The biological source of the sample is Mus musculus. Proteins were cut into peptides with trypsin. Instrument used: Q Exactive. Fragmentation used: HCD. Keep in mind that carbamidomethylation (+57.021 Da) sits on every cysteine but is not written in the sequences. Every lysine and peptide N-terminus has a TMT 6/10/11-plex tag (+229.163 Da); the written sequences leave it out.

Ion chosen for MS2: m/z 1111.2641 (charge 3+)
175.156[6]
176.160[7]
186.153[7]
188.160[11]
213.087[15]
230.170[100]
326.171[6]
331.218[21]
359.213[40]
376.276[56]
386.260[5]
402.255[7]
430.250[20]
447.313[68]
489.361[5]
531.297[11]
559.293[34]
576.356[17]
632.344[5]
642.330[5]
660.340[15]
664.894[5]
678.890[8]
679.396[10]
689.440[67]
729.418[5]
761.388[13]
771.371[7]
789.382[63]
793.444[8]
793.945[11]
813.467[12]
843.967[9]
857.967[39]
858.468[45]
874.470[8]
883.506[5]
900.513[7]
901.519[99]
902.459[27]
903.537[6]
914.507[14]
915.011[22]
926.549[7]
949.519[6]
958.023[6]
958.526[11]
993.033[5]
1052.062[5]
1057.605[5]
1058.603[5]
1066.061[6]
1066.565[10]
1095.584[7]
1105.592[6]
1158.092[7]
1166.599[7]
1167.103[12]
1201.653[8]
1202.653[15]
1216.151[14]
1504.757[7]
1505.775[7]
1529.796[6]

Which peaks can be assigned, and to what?
- 376.276: y1 +K
- 447.313: y2 +A
- 576.356: y3 +E
- 689.440: y4 +L
- 901.519: y6 +PD
- 1057.605: y8 +GV
- 1201.653: y10 +GS
- 1504.757: y13 +SSE
- 359.213: b1 +E
- 430.250: b2 +A
- 559.293: b3 +E
- 660.340: b4 +T
- 789.382: b5 +E
- 902.459: b6 +I
- 678.890: b8²⁺ +PK
- 729.418: b9²⁺ +T
- 793.444: b10²⁺ +Q
- 857.967: b11²⁺ +E
- 914.507: b12²⁺ +I
- 958.023: b13²⁺ +S
- 1066.061: b15²⁺ +SE
- 1166.599: b18²⁺ +GSG
- 883.506: y6-H2O
- 642.330: b4-H2O
- 771.371: b5-H2O
- 949.519: b13-NH3²⁺
- 993.033: b14-NH3²⁺
- 1158.092: b18-NH3²⁺
- 331.218: a1
- 402.255: a2
- 531.297: a3
- 632.344: a4
- 761.388: a5
- 874.470: a6
- 1105.592: precursor-NH3³⁺
- 213.087: int. PD
- 326.171: int. PDL
- 813.467: int. PKTQE
- 926.549: int. PKTQEI
- 230.170: cleaved tag
- 679.396: b8²⁺+i
- 793.945: b10²⁺+i
- 858.468: b11²⁺+i
- 915.011: b12²⁺+i
- 958.526: b13²⁺+i
- 1058.603: y8+i
- 1066.565: b15²⁺+i
- 1167.103: b18²⁺+i

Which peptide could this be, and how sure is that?
EAETEIPKTQEISSEGSGVPDLEAK
Confidence: very strong